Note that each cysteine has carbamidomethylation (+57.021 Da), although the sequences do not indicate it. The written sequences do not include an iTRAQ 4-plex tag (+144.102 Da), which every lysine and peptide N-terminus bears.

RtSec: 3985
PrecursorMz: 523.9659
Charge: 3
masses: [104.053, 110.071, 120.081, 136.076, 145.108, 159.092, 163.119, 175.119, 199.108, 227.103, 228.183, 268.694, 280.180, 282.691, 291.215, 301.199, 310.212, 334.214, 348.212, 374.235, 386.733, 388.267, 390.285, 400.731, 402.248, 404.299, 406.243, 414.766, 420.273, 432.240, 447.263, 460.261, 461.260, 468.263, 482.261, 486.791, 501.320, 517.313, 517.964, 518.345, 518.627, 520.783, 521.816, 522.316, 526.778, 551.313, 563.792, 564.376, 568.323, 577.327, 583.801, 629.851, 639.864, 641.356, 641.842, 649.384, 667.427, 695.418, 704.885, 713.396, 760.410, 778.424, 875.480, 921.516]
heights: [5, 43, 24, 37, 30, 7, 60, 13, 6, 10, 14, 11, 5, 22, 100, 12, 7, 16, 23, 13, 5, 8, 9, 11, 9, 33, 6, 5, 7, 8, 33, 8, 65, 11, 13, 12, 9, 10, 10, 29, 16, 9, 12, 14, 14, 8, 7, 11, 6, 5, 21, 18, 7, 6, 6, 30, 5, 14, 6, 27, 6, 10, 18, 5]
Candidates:
1. FKMPEMNIK: 0.99
Modified residues: only the fixed ones | Elemental formula: C63[13C]9H120N15[15N]3O16S2 | Mass error: -1.6 ppm | Backbone bonds with an ion: 8 of 8 | Protein: Neuroblast differentiation-associated protein AHNAK (AHNAK, Q09666) | Protein's organism: Homo sapiens | Residues the ladder does not order: none
Peak labels:
- y1 +K, 291.215
- y2 +I, 404.299
- y3 +N, 518.345
- y4 +M, 649.384
- y5 +E, 778.424
- y6 +P, 875.480
- y8²⁺ +KM, 639.864
- b2 +FK, 564.376
- b2²⁺, 282.691
- b3 +M, 695.418
- b3²⁺, 348.212
- b5 +PE, 921.516
- b5²⁺, 461.260
- b6²⁺ +M, 526.778
- b7²⁺ +N, 583.801
- y3-NH3, 501.320
- y5-H2O, 760.410
- a3, 667.427
- precursor-H2O³⁺, 517.964
- int PE-CO, 199.108
- int PE, 227.103
- imm(M), 104.053
- imm(F), 120.081
- whole tag, 145.108

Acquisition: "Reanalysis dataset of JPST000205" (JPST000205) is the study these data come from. The origin of the sample is Homo sapiens. The sample: strain: HCT116; material: cells; health: colorectal cancer; itraq mix: metastatic clone (116, 117) vs non-metastatic parent clone (114, 115). Enzyme used for proteolysis: trypsin. Analysis was carried out on LTQ Orbitrap Velos.